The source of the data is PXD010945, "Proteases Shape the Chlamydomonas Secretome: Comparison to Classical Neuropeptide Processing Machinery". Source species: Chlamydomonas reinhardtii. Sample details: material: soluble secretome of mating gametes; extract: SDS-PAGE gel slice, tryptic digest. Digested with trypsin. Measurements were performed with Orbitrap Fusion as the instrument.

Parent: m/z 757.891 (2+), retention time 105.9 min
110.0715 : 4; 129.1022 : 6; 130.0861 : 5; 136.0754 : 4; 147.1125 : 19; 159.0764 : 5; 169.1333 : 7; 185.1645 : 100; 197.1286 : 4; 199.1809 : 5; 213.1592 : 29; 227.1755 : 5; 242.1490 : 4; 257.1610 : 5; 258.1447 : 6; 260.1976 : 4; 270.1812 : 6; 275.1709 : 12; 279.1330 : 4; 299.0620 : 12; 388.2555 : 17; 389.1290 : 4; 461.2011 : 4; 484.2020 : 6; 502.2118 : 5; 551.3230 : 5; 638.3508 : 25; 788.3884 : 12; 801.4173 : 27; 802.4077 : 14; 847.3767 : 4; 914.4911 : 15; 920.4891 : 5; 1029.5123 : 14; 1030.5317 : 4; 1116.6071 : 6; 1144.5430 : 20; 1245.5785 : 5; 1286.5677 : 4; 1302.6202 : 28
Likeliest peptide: VLGTDDLYSYLQK - confident, 99%
Modified residues: none
Theoretical neutral mass: 1513.7664 Da
Explained intensity: 75%
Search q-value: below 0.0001
Species: Chlamydomonas reinhardtii
Interpreted peaks:
ion	m/z
a2	185.1645
b2	213.1592
y11	1302.6202
y6	801.4173
y5	638.3508
y9	1144.5430
y1	147.1125
y3	388.2555
y7	914.4911
y8	1029.5123
y2	275.1709
y1-H2O	129.1022
y2-NH3	258.1447
b3	270.1812
y2-H2O	257.1610
y4	551.3230
int. GT	159.0764
y1-NH3	130.0861
int. LQ	242.1490
int. GTDD	389.1290
imm(Y)	136.0754